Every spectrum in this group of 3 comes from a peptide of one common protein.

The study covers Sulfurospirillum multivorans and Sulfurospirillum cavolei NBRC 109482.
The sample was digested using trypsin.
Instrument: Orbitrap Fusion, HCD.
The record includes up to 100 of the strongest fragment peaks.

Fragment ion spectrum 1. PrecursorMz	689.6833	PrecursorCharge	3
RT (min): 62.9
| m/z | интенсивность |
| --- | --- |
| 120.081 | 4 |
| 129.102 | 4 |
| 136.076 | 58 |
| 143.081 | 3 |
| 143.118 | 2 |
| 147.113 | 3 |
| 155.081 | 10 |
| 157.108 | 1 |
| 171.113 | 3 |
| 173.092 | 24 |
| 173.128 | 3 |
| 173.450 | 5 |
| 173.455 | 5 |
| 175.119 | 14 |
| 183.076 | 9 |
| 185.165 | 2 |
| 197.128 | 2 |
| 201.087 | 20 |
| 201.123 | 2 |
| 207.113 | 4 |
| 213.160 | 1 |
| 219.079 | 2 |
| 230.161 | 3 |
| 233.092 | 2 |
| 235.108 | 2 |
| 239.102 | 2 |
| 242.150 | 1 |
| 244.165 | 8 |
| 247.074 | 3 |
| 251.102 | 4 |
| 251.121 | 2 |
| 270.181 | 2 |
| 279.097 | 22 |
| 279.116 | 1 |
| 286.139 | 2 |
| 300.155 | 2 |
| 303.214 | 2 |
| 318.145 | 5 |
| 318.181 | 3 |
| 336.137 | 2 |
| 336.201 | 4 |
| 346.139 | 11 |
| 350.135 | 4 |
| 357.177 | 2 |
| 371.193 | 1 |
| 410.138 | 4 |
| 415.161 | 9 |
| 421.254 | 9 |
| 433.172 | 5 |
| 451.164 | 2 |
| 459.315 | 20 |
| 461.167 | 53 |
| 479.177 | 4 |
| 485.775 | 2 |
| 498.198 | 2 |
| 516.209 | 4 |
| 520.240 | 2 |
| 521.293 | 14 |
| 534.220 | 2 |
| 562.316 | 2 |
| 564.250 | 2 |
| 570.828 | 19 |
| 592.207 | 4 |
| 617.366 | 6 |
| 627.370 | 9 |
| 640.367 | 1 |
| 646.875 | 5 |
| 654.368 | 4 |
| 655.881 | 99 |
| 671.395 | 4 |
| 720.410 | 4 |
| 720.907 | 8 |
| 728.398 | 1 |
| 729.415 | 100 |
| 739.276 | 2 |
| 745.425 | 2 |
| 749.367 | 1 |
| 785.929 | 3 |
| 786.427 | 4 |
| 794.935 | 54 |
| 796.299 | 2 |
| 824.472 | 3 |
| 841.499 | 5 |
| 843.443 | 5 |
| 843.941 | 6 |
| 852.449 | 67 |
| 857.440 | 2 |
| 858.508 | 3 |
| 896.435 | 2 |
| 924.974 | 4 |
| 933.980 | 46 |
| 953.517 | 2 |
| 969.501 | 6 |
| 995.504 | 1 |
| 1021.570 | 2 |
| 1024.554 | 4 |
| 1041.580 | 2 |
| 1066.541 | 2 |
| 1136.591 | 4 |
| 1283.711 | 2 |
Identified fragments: 120.081 [Imm-F], 136.076 [Imm-Y], 143.118 [GL-28 internal], 157.108 [y1-18], 171.113 [GL internal], 173.092 [a2], 175.119 [y1], 183.076 [b2-18], 185.165 [LV-28 internal], 201.087 [b2], 207.113 [AY-28 internal], 213.160 [LV internal], 219.079 [DM-28 internal], 230.161 [y3(2+)], 235.108 [AY internal], 247.074 [DM internal], 251.102 [YD-28 internal], 251.121 [MF-28 internal], 270.181 [GLV internal], 279.097 [YD internal], 279.116 [MF internal], 300.155 [VAE internal], 318.181 [FGL internal], 336.137 [MFG internal], 336.201 [y5(2+)], 346.139 [b3-18], 350.135 [AYD internal], 371.193 [AEGL internal], 410.138 [YDM internal], 421.254 [y7(2+)], 451.164 [DMFG internal], 459.315 [y3], 461.167 [b4-18], 479.177 [b4], 485.775 [y8(2+)], 521.293 [y9(2+)], 562.316 [y10-17(2+)], 570.828 [y10(2+)], 592.207 [b5-18], 627.370 [y11(2+)], 646.875 [y12-18(2+)], 654.368 [y5-17], 655.881 [y12(2+)], 671.395 [y5], 720.410 [y13-18(2+)], 720.907 [y13-17(2+)], 729.415 [y13(2+)], 739.276 [b6-18], 785.929 [y14-18(2+)], 786.427 [y14-17(2+)], 794.935 [y14(2+)], 796.299 [b7-18], 824.472 [y7-17], 841.499 [y7], 843.443 [y15-18(2+)], 843.941 [y15-17(2+)], 852.449 [y15(2+)], 924.974 [y16-18(2+)], 933.980 [y16(2+)], 953.517 [y8-17], 969.501 [y17(2+)], 1024.554 [y9-17], 1041.580 [y9]
Match: EAYDMFGLVAEGLPDKRR (99%)
Apparently also in the isolation window: AAVDYLQPYLPK (2+, m/z 689.37): 143.081 [b2], 147.113 [y1], 242.150 [b3], 244.165 [y2], 357.177 [b4], 520.240 [b5], 617.366 [y5], 745.425 [y6], 858.508 [y7], 1021.570 [y8], 1136.591 [y9]

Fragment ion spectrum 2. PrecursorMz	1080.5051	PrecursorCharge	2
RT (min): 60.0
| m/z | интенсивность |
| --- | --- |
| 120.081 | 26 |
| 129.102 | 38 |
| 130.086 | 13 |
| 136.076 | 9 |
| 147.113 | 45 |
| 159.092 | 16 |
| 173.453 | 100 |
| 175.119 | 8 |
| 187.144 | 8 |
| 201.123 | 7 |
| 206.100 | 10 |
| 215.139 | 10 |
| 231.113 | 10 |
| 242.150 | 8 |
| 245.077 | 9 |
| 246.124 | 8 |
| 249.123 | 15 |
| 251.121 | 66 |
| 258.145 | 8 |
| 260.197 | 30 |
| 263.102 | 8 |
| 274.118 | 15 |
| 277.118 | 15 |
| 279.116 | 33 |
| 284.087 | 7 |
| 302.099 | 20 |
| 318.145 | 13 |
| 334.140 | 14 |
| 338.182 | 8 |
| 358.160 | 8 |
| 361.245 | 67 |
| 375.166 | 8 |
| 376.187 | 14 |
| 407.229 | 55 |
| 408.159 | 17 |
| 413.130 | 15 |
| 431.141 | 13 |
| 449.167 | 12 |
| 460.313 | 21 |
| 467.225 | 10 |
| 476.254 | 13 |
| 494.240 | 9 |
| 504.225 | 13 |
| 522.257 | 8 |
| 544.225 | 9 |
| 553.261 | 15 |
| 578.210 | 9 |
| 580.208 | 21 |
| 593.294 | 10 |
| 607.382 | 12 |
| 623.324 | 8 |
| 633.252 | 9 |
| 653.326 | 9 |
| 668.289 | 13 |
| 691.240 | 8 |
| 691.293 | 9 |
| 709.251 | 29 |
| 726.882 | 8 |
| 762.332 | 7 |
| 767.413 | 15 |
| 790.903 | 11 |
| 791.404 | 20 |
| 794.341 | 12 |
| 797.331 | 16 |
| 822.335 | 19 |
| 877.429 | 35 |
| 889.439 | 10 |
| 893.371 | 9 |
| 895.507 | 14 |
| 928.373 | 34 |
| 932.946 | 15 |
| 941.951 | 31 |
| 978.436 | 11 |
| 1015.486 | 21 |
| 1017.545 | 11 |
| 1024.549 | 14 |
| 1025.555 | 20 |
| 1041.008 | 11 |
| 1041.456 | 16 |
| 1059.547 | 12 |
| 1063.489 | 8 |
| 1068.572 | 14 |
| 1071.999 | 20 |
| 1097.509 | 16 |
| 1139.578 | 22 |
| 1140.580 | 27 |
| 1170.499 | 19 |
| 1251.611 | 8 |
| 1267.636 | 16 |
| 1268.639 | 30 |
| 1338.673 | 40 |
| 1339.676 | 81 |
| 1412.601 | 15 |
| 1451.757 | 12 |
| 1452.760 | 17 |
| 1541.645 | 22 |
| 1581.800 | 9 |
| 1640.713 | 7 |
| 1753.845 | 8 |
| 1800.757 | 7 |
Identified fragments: 120.081 [Imm-F], 129.102 [y1-18], 130.086 [y1-17], 147.113 [y1], 251.121 [a2], 260.197 [y2], 279.116 [b2], 284.087 [EGD-18 internal], 302.099 [EGD internal], 334.140 [FEG internal], 358.160 [DEI internal], 361.245 [y3], 408.159 [b3], 431.141 [EGDE internal], 449.167 [FEGD internal], 460.313 [y4], 580.208 [b5], 607.382 [y5], 691.240 [b6-18], 709.251 [b6], 767.413 [y6], 790.903 [y13(2+)], 791.404 [y13(2+) M+1], 794.341 [a7], 822.335 [b7], 893.371 [b8], 895.507 [y7], 1024.549 [y8], 1071.999 [parent-17(2+)], 1139.578 [y9], 1140.580 [y9 M+1], 1267.636 [y10], 1338.673 [y11], 1451.757 [y12], 1452.760 [y12 M+1]
Match: MFEGDEIAQDEKC[Carbamidomethyl]FVTIK (99%)
Apparently also in the isolation window: FTSWVENQEIMEDNYEK (2+, m/z 1081.48): 249.123 [b2], 553.261 [y4], 668.289 [y5], 797.331 [y6], 928.373 [y7], 1041.456 [y8], 1170.499 [y9], 1412.601 [y11], 1541.645 [y12], 1640.713 [y13]

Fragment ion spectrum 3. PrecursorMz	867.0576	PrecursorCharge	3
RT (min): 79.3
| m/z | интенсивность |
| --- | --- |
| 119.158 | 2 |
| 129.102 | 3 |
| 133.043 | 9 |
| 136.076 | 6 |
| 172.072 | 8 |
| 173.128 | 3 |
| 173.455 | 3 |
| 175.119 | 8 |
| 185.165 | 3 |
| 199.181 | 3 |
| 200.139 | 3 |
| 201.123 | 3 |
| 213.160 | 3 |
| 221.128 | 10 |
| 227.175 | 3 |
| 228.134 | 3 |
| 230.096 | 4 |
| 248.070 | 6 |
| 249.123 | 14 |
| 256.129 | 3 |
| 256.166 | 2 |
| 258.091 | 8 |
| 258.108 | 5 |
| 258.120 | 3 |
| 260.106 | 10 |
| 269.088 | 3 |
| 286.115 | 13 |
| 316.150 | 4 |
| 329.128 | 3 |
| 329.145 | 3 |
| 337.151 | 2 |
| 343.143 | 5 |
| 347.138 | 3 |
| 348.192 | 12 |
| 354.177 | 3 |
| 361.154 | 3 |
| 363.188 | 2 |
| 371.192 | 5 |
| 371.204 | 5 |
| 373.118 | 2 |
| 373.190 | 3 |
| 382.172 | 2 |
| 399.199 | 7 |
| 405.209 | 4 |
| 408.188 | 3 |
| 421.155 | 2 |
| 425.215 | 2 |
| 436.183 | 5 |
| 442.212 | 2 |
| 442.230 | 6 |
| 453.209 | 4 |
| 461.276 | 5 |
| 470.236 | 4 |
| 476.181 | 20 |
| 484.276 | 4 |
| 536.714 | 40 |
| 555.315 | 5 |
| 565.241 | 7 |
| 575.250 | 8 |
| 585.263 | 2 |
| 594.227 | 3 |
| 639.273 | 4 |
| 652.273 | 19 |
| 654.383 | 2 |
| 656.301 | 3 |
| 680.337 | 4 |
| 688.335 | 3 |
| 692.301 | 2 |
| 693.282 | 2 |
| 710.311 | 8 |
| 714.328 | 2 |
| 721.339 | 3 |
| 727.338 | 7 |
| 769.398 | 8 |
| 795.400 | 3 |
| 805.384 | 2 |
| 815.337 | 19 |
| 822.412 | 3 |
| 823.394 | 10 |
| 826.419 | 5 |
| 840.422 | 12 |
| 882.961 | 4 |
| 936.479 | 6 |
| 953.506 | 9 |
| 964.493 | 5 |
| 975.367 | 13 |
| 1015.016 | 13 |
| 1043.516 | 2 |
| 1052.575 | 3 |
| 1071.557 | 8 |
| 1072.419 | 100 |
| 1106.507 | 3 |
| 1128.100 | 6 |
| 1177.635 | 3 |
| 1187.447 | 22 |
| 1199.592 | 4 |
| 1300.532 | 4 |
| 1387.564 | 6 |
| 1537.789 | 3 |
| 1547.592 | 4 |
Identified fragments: 133.043 [Imm-C(cam)], 136.076 [Imm-Y], 172.072 [b2], 173.128 [SL-28 internal], 175.119 [y1], 185.165 [IV-28 internal], 199.181 [LI-28 internal], 200.139 [NL-28 internal], 201.123 [SL internal], 213.160 [IV internal], 227.175 [LI internal], 228.134 [NL internal], 230.096 [PC[Carbamidomethyl]-28 internal], 248.070 [C[Carbamidomethyl]S internal], 256.166 [AAL internal], 258.091 [PC[Carbamidomethyl] internal], 258.108 [ADA internal], 258.120 [a3], 260.106 [VC[Carbamidomethyl] internal], 269.088 [b3-17], 286.115 [b3], 316.150 [SLD internal], 329.128 [VC[Carbamidomethyl]S-18 internal], 329.145 [ADAA internal], 343.143 [C[Carbamidomethyl]SL-18 internal], 347.138 [VC[Carbamidomethyl]S internal], 361.154 [C[Carbamidomethyl]SL internal], 371.192 [LADA internal], 371.204 [a4], 373.118 [DPC[Carbamidomethyl] internal], 373.190 [IVC[Carbamidomethyl] internal], 382.172 [b4-17], 399.199 [b4], 405.209 [y3], 421.155 [PC[Carbamidomethyl]Y internal], 453.209 [b5-17], 470.236 [b5], 476.181 [C[Carbamidomethyl]SLD internal], 536.714 [y8(2+)], 565.241 [y4], 585.263 [b6], 594.227 [y9(2+)], 639.273 [b7-17], 652.273 [y5], 656.301 [b7], 710.311 [b8-17], 727.338 [b8], 815.337 [y6], 822.412 [b9-18], 823.394 [b9-17], 840.422 [b9], 936.479 [b10-17], 953.506 [b10], 975.367 [y7], 1052.575 [b11], 1072.419 [y8], 1187.447 [y9], 1300.532 [y10], 1387.564 [y11], 1547.592 [y12]
Match: GNNLADAALIVC[Carbamidomethyl]SLDPC[Carbamidomethyl]YSC[Carbamidomethyl]TER (99%)

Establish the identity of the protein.
Hydrogenase-4 component G, large subunit (hyfG, A0AA86ANG5, Sulfurospirillum multivorans).

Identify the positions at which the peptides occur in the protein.
MFEGDEIAQDEKCFVTIK (79-96), EAYDMFGLVAEGLPDKRR (122-139), GNNLADAALIVCSLDPCYSCTER (522-544).

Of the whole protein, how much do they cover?
They cover 59 of 579 residues (10%).